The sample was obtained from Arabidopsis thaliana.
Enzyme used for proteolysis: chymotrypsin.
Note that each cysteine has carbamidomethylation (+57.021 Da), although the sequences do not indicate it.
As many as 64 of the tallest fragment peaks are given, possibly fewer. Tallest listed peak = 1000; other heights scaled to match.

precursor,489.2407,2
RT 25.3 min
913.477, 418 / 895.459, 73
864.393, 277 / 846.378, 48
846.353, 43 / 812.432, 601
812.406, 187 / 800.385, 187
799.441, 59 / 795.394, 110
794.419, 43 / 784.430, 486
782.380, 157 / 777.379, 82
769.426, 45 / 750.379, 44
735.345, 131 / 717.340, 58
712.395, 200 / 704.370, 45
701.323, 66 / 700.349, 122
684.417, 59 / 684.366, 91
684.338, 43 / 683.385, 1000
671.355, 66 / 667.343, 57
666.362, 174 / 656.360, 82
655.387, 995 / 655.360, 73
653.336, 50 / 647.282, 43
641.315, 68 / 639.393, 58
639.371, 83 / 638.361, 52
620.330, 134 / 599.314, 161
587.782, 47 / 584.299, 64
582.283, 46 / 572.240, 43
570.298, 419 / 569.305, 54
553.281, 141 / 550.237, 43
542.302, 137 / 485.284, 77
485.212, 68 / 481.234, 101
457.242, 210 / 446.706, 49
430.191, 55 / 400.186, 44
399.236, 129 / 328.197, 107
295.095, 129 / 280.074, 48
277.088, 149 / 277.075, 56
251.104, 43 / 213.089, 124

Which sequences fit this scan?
{"LERNGLEM[+15.9949]": "secure, 99%"}

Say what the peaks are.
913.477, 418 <?> / 895.459, 73 <?>
864.393, 277 <y7> / 846.378, 48 <y7-H2O>
846.353, 43 <?> / 812.432, 601 <b7>
812.406, 187 <?> / 800.385, 187 <?>
799.441, 59 <?> / 795.394, 110 <b7-NH3>
794.419, 43 <b7-H2O> / 784.430, 486 <a7>
782.380, 157 <?> / 777.379, 82 <?>
769.426, 45 <?> / 750.379, 44 <?>
735.345, 131 <y6> / 717.340, 58 <y6-H2O>
712.395, 200 <?> / 704.370, 45 <?>
701.323, 66 <?> / 700.349, 122 <?>
684.417, 59 <?> / 684.366, 91 <?>
684.338, 43 <?> / 683.385, 1000 <b6>
671.355, 66 <?> / 667.343, 57 <?>
666.362, 174 <b6-NH3> / 656.360, 82 <?>
655.387, 995 <a6> / 655.360, 73 <?>
653.336, 50 <?> / 647.282, 43 <?>
641.315, 68 <?> / 639.393, 58 <?>
639.371, 83 <?> / 638.361, 52 <?>
620.330, 134 <?> / 599.314, 161 <?>
587.782, 47 <?> / 584.299, 64 <?>
582.283, 46 <?> / 572.240, 43 <?>
570.298, 419 <b5> / 569.305, 54 <?>
553.281, 141 <b5-NH3> / 550.237, 43 <?>
542.302, 137 <a5> / 485.284, 77 <?>
485.212, 68 <?> / 481.234, 101 <?>
457.242, 210 <prec-CH4SO 2+> / 446.706, 49 <?>
430.191, 55 <?> / 400.186, 44 <?>
399.236, 129 <b3> / 328.197, 107 <?>
295.095, 129 <y2> / 280.074, 48 <?>
277.088, 149 <y2-H2O> / 277.075, 56 <?>
251.104, 43 <?> / 213.089, 124 <?>